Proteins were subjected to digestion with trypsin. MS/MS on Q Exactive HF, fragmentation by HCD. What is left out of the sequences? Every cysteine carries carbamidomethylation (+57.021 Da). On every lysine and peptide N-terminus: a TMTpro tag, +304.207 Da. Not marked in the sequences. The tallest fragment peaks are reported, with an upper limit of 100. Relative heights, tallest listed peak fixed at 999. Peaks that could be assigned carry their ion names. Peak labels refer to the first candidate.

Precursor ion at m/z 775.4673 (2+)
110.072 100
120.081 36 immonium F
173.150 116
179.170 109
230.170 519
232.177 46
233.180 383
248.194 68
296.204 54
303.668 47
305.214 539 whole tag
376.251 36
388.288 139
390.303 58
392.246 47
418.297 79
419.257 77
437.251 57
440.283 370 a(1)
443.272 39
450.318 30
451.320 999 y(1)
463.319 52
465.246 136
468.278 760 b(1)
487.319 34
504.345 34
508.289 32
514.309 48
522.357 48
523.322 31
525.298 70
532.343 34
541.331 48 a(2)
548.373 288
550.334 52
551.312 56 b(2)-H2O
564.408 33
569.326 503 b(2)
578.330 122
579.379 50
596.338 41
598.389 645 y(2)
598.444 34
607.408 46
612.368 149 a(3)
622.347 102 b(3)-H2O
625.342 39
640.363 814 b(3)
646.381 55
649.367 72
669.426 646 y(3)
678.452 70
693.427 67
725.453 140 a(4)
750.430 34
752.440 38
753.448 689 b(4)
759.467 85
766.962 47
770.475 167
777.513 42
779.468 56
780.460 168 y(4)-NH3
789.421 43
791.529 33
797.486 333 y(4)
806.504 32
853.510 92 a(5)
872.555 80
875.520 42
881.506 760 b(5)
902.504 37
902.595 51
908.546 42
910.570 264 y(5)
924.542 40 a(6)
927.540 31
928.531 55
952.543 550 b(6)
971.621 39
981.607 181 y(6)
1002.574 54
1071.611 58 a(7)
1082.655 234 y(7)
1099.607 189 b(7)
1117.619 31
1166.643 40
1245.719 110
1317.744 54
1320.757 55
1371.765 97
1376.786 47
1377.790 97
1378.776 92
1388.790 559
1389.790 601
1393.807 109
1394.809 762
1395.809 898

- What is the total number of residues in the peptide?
  8 residues in total.

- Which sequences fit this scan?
  YTALQAFK
Confidence: 99%
Could also be: none in contention
Probably mixed in: NINLIVQK, charge 2, m/z 775.50; its peaks: b(2) = 532.343 | y(2) = 579.379 | b(3) = 646.381 | y(3) = 678.452 | b(4) = 759.467 | y(4) = 791.529 | b(5) = 872.555 | b(6) = 971.621